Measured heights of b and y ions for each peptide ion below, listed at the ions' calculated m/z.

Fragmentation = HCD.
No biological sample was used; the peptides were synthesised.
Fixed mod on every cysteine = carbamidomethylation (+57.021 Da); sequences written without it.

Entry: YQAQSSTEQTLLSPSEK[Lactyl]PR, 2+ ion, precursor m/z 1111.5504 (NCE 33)
[175.119,360] [y1]
[272.172,352] [y2]
[292.129,845] [b2]
[363.166,222] [b3]
[472.288,269] [y3]
[665.289,182] [b6]
[785.415,838] [y6]
[872.447,1000] [y7]
[985.531,448] [y8]
[1098.615,275] [y9]
[1199.663,246] [y10]

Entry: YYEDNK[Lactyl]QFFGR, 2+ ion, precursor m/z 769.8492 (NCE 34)
[175.119,231] [y1]
[232.140,365] [y2]
[327.134,201] [b2]
[379.209,343] [y3]
[456.177,30] [b3]
[526.277,437] [y4]
[542.265,29] [y8²⁺]
[571.203,33] [b4]
[654.336,386] [y5]
[685.246,29] [b5]
[854.452,248] [y6]
[968.495,390] [y7]
[1083.522,584] [y8]
[1212.564,1000] [y9]
[1375.628,222] [y10]

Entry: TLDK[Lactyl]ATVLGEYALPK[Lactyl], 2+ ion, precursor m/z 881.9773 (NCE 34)
[215.139,55] [b2]
[330.166,124] [b3]
[401.221,40] [b7²⁺]
[500.308,132] [y4]
[530.282,39] [b4]
[702.367,97] [b6]
[962.519,1000] [y8]
[1061.588,539] [y9]
[1162.635,610] [y10]

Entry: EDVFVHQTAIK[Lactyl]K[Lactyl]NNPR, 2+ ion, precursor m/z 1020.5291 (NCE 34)
[175.119,125] [y1]
[245.077,594] [b2]
[272.172,329] [y2]
[344.145,870] [b3]
[386.215,84] [y3]
[491.214,299] [b4]
[500.258,160] [y4]
[590.282,80] [b5]
[700.374,242] [y5]
[725.892,210] [y11²⁺]
[727.341,150] [b6]
[775.426,37] [y12²⁺]
[855.400,109] [b7]
[900.490,442] [y6]
[1013.574,305] [y7]
[1027.484,46] [b9]
[1084.611,469] [y8]
[1140.568,38] [b10]
[1185.659,1000] [y9]
[1313.717,920] [y10]
[1450.776,826] [y11]
[1549.844,160] [y12]

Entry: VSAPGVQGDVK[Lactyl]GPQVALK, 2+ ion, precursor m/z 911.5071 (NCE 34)
[147.113,361] [y1]
[187.108,43] [b2]
[258.145,82] [b3]
[260.197,212] [y2]
[331.234,339] [y3]
[412.219,95] [b5]
[430.302,162] [y4]
[511.287,87] [b6]
[655.414,213] [y6]
[712.435,836] [y7]
[782.938,1000] [y15²⁺]
[818.457,534] [y16²⁺]
[910.463,105] [b10]
[912.551,472] [y8]
[1011.620,301] [y9]
[1126.647,113] [y10]
[1183.668,839] [y11]
[1311.727,511] [y12]
[1410.795,62] [y13]
[1467.817,179] [y14]
[1564.869,147] [y15]

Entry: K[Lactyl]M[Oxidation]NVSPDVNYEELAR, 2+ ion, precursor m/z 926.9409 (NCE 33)
[175.119,156] [y1]
[246.156,28] [y2]
[348.159,349] [b2]
[359.240,53] [y3]
[462.202,232] [b3]
[488.283,75] [y4]
[561.270,191] [b4]
[603.293,31] [y10²⁺]
[617.325,30] [y5]
[648.302,37] [b5]
[780.389,59] [y6]
[894.432,141] [y7]
[993.500,259] [y8]
[1108.527,81] [y9]
[1205.580,1000] [y10]
[1292.612,852] [y11]
[1391.680,99] [y12]
[1505.723,287] [y13]

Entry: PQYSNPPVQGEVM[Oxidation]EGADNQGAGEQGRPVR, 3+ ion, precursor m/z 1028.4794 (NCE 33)
[175.119,250] [y1]
[226.119,1000] [b2]
[389.182,157] [b3]
[476.214,163] [b4]
[590.257,213] [b5]
[634.826,421] [y12²⁺]
[1199.064,424] [y23²⁺]
[1247.591,750] [y24²⁺]
[1268.645,187] [y12]
[1348.128,180] [y26²⁺]
[1429.660,260] [y27²⁺]